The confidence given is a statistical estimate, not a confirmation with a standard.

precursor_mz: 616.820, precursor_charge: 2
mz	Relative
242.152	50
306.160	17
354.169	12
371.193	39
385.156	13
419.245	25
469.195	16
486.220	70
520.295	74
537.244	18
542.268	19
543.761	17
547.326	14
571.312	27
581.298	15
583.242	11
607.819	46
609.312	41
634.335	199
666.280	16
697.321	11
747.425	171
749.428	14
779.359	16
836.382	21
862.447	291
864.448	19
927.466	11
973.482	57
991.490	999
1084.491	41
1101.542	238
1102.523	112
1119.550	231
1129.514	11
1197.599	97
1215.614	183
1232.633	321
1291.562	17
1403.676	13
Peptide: LQEDLNTIMR - firm
Mods: none
Formula: C51H89N15O18S
Monoisotopic mass: 1231.6231 Da
Matched intensity: 83%
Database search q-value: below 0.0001
Neutral mass: 1231.625 Da
Stretches of unproven order: M9-R10
Annotation:
- y8, 991.490
- parent, 1232.633
- y7, 862.447
- y9-H2O, 1101.542
- y9, 1119.550
- y5, 634.335
- y6, 747.425
- y9-NH3, 1102.523
- y4, 520.295
- b4, 486.220
- y8-H2O, 973.482
- b2, 242.152
- parent-H2O++, 607.819
- b3, 371.193
- y3, 419.245
- y2, 306.160
- b4-NH3, 469.195
- b5-H2O, 581.298
- b3-NH3, 354.169

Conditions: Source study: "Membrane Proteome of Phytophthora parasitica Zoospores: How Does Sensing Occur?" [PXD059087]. Sample source (organism): Phytophthora nicotianae. Sample details: material: zoospore flagella membrane fraction; time: zoospore stage; medium: V8 liquid medium, then 2% water agar for 7 days, zoospores released in water; extract: membrane-enriched (Mem-PER), SDS-PAGE gel band in-gel tryptic digest. The proteins underwent trypsin digestion. Note that the instrument was timsTOF Pro.